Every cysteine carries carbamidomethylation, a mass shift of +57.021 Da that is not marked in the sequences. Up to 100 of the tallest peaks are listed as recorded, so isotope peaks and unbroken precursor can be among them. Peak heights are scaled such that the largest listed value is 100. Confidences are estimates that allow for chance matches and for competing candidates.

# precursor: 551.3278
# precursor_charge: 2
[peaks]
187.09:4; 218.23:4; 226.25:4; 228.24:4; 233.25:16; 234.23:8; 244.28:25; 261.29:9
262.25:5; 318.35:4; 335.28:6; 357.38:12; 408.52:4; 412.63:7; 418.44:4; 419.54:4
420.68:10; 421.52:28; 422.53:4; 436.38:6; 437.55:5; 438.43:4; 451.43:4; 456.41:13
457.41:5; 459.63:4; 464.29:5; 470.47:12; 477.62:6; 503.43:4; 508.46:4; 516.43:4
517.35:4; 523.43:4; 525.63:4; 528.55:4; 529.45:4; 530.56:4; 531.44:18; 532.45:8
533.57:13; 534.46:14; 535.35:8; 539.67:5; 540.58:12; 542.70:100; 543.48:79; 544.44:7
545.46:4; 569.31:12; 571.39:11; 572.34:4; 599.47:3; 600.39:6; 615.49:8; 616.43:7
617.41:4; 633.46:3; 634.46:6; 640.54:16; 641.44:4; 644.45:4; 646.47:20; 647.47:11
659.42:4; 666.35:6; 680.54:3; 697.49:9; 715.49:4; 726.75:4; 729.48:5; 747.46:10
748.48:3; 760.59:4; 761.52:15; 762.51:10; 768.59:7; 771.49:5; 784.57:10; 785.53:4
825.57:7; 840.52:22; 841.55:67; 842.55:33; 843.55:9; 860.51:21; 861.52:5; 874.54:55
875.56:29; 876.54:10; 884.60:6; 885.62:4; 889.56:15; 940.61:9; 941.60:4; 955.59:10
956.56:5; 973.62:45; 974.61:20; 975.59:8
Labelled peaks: 218.23 -> y2, 228.24 -> b2, 418.44 -> y4, 456.41 -> b4, 457.41 -> b4 13C, 531.44 -> y5, 532.45 -> y5 13C, 542.70 -> precursor-H2O²⁺, 571.39 -> b5, 572.34 -> b5 13C, 646.47 -> y6, 647.47 -> y6 13C, 761.52 -> y7, 771.49 -> b7, 874.54 -> y8, 875.56 -> y8 13C, 884.60 -> b8, 885.62 -> b8 13C, 955.59 -> b9, 973.62 -> y9, 974.61 -> y9 13C
Candidates, best first:
1. KVLDDLSIAK (very strong)
PTMs: none; Chemical formula: C49H88N12O16; Error: -2.8 ppm; Matched intensity: 34%; Bonds covered: 9 of 9; From protein: Uncharacterized protein (A0A8W8IGH8); Position in protein: 276-285; Order taken from the database: none

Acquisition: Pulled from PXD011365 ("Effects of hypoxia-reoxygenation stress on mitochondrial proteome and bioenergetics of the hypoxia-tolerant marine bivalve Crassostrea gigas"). Sample from Magallana gigas. Conditions of this sample: material: gill mitochondria; extract: phosphoprotein-enriched mitochondrial proteins. Digestion was done with trypsin. The fragment scans are low resolution (about ±0.5 m/z).